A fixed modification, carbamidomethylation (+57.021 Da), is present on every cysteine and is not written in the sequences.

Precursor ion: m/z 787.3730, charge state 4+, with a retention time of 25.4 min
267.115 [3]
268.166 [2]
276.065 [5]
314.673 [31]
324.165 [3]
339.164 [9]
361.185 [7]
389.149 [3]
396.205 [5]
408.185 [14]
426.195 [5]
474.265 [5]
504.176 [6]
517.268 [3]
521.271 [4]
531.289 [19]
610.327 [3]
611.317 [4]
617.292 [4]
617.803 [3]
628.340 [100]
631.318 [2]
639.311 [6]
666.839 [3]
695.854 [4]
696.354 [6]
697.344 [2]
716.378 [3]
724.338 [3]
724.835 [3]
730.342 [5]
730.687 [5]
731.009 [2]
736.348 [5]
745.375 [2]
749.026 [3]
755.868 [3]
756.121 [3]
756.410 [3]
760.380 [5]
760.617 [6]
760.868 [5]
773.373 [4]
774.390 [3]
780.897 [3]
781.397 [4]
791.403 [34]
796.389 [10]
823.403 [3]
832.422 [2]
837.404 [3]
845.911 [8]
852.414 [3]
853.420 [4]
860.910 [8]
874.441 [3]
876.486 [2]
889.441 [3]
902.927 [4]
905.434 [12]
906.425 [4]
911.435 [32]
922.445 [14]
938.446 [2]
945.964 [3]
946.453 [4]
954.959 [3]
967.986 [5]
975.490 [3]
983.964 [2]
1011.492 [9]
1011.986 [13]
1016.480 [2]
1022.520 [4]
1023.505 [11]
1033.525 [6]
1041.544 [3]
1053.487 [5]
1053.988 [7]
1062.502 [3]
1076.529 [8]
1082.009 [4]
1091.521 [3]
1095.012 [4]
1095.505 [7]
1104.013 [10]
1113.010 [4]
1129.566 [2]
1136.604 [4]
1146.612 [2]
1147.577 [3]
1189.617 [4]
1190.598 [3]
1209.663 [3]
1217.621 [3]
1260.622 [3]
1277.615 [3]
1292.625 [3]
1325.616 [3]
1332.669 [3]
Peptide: CDIDIRKDLYANNVMSGGTTMYPGIADR
Certainty: confident
Modified residues: only the fixed ones; Calculated monoisotopic mass: 3145.4631 Da; Explained intensity: 61%; Bond coverage: 19 of 27; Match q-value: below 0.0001; Neutral mass: 3145.463 Da; Stretches of unproven order: C1-D2, I5-R6, K7-D8, A11-N13, A26-R28
Peak annotations: 628.34 y6+ | 791.40 y7+ | 911.44 b15++ | 314.67 y6++ | 531.29 y5+ | 922.45 y8+ | 1011.99 b18++ | 905.43 y8-NH3+ | 1023.51 y9+ | 796.39 b13++ | 1104.01 b20-H2O++ | 845.91 b14++ | 361.19 y3+ | 1053.99 b19-NH3++ | 504.18 b4+ | 276.07 b2+ | 1053.49 b19-H2O++ | 730.34 b12-H2O++ | 396.21 y7++ | 474.27 y4+ | 902.93 b15-NH3++ | 946.45 b16-NH3++ | 1113.01 b20++ | 773.37 b6+ | 611.32 y6-NH3+ | 389.15 b3+ | 837.40 b14-NH3++ | 1325.62 y13+ | 945.96 b16-H2O++ | 1292.63 b10+ | 1062.50 b19++ | 954.96 b16++ | 774.39 y7-NH3+ | 610.33 y6-H2O+ | 1016.48 b8+ | 268.17 int. PGI | 1129.57 b9+

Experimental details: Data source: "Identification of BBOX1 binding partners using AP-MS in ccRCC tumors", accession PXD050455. This sample is of Homo sapiens origin. Recorded for this sample: material: cell-derived xenograft tumor; extract: HA-agarose immunoprecipitate, tryptic digest. Proteins were cut into peptides with trypsin. Acquisition details: instrument Q Exactive HF, fragmentation HCD.